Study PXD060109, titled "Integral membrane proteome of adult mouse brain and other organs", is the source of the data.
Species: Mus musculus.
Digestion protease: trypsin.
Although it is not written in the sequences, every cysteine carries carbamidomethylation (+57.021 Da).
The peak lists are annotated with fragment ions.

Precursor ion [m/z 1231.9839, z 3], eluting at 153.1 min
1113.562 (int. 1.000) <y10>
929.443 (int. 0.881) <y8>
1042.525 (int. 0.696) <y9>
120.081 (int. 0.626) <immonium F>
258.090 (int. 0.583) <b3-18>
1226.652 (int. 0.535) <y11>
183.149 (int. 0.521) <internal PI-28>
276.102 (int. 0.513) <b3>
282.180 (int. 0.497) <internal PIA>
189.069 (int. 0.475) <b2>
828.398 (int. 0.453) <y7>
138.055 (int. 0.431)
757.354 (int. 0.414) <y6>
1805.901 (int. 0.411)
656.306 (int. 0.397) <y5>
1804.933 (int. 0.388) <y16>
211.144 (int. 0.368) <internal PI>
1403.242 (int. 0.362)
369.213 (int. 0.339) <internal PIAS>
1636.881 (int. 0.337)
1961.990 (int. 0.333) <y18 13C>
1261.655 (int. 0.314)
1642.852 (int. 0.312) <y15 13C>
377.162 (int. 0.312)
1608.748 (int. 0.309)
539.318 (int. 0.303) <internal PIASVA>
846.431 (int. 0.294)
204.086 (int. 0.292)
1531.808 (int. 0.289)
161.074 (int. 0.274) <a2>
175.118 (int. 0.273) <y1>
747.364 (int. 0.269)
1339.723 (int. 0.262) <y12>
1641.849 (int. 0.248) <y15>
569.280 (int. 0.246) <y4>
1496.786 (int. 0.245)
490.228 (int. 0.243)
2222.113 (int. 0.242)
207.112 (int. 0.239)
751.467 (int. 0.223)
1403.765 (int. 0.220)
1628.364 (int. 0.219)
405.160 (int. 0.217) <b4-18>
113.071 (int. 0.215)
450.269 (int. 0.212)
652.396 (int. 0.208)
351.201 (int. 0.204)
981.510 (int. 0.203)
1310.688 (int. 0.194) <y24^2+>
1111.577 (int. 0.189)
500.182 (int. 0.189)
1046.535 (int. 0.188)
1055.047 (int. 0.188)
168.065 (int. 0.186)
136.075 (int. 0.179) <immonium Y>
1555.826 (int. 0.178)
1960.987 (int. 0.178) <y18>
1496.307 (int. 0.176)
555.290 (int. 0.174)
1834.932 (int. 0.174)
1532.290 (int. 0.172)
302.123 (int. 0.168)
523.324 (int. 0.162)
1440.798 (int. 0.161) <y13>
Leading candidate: GMSFPIASVALVNSVLFGVYSNTLLALTATSHQER
Match confidence: high, 99%
Mods: none | Formula: C166H265N43O50S | Precursor mass error: +1.7 ppm | Share of listed intensity explained: 58% | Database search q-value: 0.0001 | Protein: Solute carrier family 25 member 45 (Slc25a45, Q8CFJ7) | Species: Mus musculus | Neutral mass: 3692.930 Da | Order not fixed by the main ion series: G1-M2, F4-L11, V12-F17, G18-V19, S21-N22, H32-E34